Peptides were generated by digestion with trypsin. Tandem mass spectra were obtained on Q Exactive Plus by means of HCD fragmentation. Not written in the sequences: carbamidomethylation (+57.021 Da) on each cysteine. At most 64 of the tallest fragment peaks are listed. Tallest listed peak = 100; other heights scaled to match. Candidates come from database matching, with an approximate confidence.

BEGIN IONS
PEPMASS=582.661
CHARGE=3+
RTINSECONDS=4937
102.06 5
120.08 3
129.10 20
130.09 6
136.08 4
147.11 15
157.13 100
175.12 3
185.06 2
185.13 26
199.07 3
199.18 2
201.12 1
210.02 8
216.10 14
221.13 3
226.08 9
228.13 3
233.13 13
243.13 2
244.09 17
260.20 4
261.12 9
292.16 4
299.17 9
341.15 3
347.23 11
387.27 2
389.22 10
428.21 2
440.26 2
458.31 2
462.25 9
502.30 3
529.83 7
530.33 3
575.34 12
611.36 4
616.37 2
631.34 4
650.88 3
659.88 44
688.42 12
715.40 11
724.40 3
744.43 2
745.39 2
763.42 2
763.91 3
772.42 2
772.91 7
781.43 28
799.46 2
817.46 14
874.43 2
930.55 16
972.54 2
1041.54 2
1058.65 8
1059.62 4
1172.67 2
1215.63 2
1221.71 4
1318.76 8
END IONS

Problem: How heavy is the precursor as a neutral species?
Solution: Taking the proton mass 1.00728 off the m/z and then multiplying by 3 gives 1744.961 Da.

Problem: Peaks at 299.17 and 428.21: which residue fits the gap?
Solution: The spacing of 129.04 matches glutamate (E), whose residue mass is 129.04.

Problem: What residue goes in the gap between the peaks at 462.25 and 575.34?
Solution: Measured gap 113.09 versus residue mass 113.08: a match to leucine or isoleucine (L/I).

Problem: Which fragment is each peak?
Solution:
- y1, 147.11
- y2, 260.20
- y3, 347.23
- y4, 462.25
- y5, 575.34
- y6, 688.42
- y7, 817.46
- y8, 930.55
- y9++, 529.83
- y10, 1221.71
- y10++, 611.36
- y11, 1318.76
- y11++, 659.88
- y12++, 724.40
- y13++, 781.43
- b2, 185.13
- b3, 299.17
- b4, 428.21
- y1-H2O, 129.10
- y1-NH3, 130.09
- y7-H2O, 799.46
- y11-H2O++, 650.88
- y12-H2O++, 715.40
- y13-H2O++, 772.42
- y13-NH3++, 772.91
- a2, 157.13
- internal SI, 201.12
- internal NE-CO, 216.10
- internal NE-H2O, 226.08
- internal IN, 228.13
- internal PY-CO, 233.13
- internal LE, 243.13
- internal NE, 244.09
- internal PY, 261.12
- internal YK, 292.16
- internal NEP, 341.15
- internal PYK, 389.22
- internal PYKL, 502.30
- internal PYKLE, 631.34
- internal PYKLEI, 744.43
- Imm-E, 102.06
- Imm-Y, 136.08

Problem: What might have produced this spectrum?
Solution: AINEPYKLEILDSIK
Confidence in the match: 0.99

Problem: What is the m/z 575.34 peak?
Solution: At m/z 575.34 the ion is y5, which denotes the last 5 residues (LDSIK), charge 1+.

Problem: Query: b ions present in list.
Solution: b2, b3 and b4.

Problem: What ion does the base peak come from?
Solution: You are looking at a2 at m/z 157.13, which corresponds to the first 2 residues (AI), charge 1+, minus CO.

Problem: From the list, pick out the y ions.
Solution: y1, y2, y3, y4, y5, y6, y7, y8, y9, y10, y11, y12 and y13.